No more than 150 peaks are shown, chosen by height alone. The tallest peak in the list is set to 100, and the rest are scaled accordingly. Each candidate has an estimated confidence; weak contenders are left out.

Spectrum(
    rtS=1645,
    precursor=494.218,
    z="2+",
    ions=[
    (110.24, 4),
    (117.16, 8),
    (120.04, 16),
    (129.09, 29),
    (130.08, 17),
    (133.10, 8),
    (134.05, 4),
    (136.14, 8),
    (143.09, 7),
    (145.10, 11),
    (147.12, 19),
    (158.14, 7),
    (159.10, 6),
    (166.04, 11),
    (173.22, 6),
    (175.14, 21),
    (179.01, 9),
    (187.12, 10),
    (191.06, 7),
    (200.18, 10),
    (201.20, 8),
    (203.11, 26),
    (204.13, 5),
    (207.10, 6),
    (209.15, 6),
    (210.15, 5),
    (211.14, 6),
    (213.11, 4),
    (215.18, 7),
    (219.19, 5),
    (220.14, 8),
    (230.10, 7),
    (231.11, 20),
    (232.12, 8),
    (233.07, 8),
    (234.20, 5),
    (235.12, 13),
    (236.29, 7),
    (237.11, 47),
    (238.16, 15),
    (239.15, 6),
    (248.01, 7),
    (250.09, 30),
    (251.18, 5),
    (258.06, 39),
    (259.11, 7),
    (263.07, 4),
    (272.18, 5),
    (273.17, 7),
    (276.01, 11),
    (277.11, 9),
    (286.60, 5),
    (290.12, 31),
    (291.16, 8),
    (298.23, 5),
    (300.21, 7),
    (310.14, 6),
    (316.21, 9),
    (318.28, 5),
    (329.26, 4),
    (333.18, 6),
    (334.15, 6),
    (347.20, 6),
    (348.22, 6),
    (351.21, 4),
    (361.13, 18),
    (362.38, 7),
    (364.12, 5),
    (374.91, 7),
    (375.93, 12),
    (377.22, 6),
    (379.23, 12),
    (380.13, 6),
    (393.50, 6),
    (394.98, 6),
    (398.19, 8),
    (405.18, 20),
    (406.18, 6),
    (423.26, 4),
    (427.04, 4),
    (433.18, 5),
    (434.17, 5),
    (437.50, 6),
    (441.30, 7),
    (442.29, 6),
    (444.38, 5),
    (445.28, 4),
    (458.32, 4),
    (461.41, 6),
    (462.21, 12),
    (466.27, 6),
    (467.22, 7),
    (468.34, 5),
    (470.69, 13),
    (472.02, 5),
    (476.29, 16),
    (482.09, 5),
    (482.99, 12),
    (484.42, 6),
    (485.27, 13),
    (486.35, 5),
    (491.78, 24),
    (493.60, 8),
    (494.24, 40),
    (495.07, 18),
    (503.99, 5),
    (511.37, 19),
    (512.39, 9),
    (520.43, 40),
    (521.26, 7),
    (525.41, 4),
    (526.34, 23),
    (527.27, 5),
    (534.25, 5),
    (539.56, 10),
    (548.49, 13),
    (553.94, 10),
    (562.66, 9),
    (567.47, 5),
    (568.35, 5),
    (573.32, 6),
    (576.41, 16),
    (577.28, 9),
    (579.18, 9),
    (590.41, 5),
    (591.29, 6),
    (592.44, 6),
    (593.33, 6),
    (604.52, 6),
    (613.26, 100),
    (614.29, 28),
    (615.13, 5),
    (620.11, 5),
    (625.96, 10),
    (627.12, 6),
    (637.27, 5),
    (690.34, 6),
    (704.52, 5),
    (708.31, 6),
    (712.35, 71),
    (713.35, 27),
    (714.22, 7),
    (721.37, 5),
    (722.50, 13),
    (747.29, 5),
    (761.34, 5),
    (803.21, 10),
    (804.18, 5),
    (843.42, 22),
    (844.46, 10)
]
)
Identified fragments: immonium F at 120.04, y1-H2O at 129.09, b2 at 145.10, y1 at 147.12, y2 at 250.09, b3-H2O at 258.06, b3 at 276.01, y3-H2O at 361.13, y3 at 379.23, b5 at 462.21, prec-H2O++ at 485.27, y4 at 526.34, y4 M+1 at 527.27, b6-H2O at 591.29, y5 at 613.26, y5 M+1 at 614.29, y6 at 712.35, y6 M+1 at 713.35, y7 at 843.42, y7 M+1 at 844.46
Top hit: GSMVSFECK - very strong
Modified residues: none; Molecular formula: C41H66N10O14S2; Theoretical neutral mass: 986.4201 Da; Intensity explained: 31%; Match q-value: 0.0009; Protein: Neuronal cell adhesion molecule (NRCAM, Q92823); Position in protein: 560-568; Neutral mass: 986.421 Da

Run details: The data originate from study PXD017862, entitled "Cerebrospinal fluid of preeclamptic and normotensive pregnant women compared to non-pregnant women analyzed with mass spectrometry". The sample was obtained from Homo sapiens. Sample details: material: cerebrospinal fluid. The peptides come from proteins digested with trypsin. Precursors were fragmented using HCD; instrument: Orbitrap Fusion Lumos. Fragment masses are of low resolution, good to about 0.5 m/z.